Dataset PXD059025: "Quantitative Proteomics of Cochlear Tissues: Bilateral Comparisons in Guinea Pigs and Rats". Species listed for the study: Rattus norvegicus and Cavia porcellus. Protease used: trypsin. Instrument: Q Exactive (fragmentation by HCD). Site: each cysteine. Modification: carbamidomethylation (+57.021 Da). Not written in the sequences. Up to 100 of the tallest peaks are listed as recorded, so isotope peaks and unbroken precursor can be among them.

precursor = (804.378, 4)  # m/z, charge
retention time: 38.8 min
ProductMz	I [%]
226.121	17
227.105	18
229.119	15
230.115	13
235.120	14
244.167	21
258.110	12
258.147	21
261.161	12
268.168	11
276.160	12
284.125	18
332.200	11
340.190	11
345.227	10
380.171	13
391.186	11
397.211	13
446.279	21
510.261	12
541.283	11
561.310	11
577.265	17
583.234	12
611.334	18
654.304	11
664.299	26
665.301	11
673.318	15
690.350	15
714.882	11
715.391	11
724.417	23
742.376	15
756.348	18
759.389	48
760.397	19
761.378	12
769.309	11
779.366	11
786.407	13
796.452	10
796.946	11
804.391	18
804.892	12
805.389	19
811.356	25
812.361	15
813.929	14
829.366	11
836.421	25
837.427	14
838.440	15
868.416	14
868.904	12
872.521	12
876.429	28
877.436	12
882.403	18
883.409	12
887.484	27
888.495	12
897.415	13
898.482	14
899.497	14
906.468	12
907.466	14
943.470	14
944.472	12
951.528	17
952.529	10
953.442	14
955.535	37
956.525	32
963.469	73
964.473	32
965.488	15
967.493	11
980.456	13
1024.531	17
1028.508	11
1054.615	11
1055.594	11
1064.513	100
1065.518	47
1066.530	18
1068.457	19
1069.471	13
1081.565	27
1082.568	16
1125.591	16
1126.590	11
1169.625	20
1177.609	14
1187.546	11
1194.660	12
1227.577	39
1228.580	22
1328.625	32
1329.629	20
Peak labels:
258.15  y2-H2O
276.16  y2
391.19  y3
577.27  y4
583.23  b5
654.30  y12-H2O^2
664.30  y5
665.30  y5 iso1
769.31  b6
811.36  y6
812.36  y6 iso1
868.42  b14^2
882.40  y7
883.41  y7 iso1
953.44  y8
980.46  b26^3
1068.46  y9
1187.55  b10
Shortlist:
* DGWHSWPIAHHWPQGPSAVDAAFSWDEK (90%)
Elemental formula: C150H196N40O41
Calculated mass: 3213.4482 Da
From protein: Hemopexin (Hpx, P20059)
Position in protein: 288-315
Precursor neutral mass: 3213.483 Da